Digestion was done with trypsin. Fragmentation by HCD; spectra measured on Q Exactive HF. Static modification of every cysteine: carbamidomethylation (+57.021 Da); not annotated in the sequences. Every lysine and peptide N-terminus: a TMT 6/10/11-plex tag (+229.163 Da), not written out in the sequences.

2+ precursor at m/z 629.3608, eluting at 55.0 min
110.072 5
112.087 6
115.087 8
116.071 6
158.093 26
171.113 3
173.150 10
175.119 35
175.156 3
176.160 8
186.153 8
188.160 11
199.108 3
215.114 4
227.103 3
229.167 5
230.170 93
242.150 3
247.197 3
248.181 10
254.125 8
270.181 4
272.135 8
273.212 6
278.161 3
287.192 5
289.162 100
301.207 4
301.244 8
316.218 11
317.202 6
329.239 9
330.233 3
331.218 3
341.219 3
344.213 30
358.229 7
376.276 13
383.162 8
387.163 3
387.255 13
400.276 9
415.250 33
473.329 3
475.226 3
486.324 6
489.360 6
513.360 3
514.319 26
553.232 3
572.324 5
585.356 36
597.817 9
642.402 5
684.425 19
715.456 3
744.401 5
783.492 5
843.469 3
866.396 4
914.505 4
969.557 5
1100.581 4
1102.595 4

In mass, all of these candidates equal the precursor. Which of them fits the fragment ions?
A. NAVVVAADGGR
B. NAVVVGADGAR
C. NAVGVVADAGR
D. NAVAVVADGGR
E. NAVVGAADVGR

D, that is, NAVAVVADGGR. b and y ions matched in the spectrum: 11 for A, 7 for B, 7 for C, 13 for D and 7 for E.

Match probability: 99%
What each peak is: imm R-NH3 (112.087); y1-NH3 (158.093); internal-AV (171.113); y1 (175.119); y2-NH3 (215.114); tag ion (230.170); internal-AVA (242.150); internal-VAV (270.181); y3-NH3 (272.135); y3 (289.162); a1 (316.218); internal-AVAV (341.219); b1 (344.213); y4-NH3 (387.163); a2 (387.255); b2 (415.250); y5 (475.226); a3 (486.324); b3 (514.319); b4 (585.356); b5 (684.425); y8 (744.401); b6 (783.492); y9 (843.469); y10 (914.505); b8 (969.557)